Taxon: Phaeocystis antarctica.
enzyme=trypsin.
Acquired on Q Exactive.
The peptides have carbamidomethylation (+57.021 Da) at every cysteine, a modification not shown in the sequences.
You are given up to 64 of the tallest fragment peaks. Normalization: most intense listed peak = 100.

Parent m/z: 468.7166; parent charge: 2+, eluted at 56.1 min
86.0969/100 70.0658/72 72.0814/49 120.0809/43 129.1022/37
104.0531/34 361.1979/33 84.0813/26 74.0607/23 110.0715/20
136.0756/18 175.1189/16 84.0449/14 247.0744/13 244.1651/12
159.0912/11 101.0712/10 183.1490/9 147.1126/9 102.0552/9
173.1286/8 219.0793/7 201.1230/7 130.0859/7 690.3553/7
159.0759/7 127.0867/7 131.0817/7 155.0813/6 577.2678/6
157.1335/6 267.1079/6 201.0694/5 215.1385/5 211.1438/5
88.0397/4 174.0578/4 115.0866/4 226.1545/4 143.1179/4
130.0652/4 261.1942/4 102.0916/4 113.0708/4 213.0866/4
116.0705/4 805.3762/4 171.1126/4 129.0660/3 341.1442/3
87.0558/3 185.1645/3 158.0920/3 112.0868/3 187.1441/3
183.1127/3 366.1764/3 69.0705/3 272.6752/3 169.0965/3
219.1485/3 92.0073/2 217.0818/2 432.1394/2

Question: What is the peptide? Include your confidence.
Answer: MDITDWR 0.95

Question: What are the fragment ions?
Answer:
ion	m/z
immonium T	74.0607
immonium L/I	86.0969
immonium D	88.0397
immonium M	104.0531
immonium R-NH3	112.0868
y1-NH3	158.0920
immonium W	159.0912
y1	175.1189
a2	219.0793
b2	247.0744
y2	361.1979
y4	577.2678
y5	690.3553
y6	805.3762

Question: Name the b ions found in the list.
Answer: b2.